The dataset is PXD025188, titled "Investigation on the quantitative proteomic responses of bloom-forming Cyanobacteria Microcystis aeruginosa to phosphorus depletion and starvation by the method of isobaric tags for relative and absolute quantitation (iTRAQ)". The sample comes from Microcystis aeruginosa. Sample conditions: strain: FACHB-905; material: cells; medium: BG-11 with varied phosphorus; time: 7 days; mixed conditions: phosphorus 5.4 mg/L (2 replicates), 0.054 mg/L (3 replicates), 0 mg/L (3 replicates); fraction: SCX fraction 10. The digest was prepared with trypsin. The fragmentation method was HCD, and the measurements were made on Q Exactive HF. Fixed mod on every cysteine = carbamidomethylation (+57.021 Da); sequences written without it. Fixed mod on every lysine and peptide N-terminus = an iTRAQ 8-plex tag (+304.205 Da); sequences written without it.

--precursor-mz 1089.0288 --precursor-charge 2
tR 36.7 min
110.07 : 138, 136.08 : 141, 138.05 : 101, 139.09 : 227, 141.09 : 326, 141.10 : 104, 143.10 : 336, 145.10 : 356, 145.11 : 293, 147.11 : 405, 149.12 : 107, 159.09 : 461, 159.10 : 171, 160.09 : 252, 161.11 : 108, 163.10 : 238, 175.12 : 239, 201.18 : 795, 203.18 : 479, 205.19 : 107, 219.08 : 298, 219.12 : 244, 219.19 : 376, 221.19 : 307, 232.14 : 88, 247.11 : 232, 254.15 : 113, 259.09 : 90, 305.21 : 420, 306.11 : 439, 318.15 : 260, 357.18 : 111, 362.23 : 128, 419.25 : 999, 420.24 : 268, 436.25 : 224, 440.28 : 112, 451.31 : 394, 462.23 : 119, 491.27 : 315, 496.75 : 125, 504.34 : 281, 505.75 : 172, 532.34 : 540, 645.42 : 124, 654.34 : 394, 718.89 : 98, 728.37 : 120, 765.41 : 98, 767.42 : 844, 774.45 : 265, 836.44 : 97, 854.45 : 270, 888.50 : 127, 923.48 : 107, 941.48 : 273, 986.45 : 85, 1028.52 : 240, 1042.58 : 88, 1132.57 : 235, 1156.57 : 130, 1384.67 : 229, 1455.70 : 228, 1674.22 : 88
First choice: GEYLSSSQLDALSAM(+15.99)VAD (prob. 99%)
Modifications: oxidation on M15; Explained intensity: 29%; Bond coverage: 10 of 17; Organism: Microcystis aeruginosa; Neutral mass: 2176.043 Da
Peak identities: {"imm Y": 136.08, "intact tag": 305.21, "int(SAM(+15.99))": 306.11, "int(AM(+15.99)V)": 318.15, "int(QLD)": 357.18, "b1": 362.23, "b2": 491.27, "b3": 654.34, "b4": 767.42, "b5-H2O": 836.44, "b5": 854.45, "b6-H2O": 923.48, "b6": 941.48, "b7": 1028.52, "b8": 1156.57, "b10": 1384.67, "b11": 1455.70}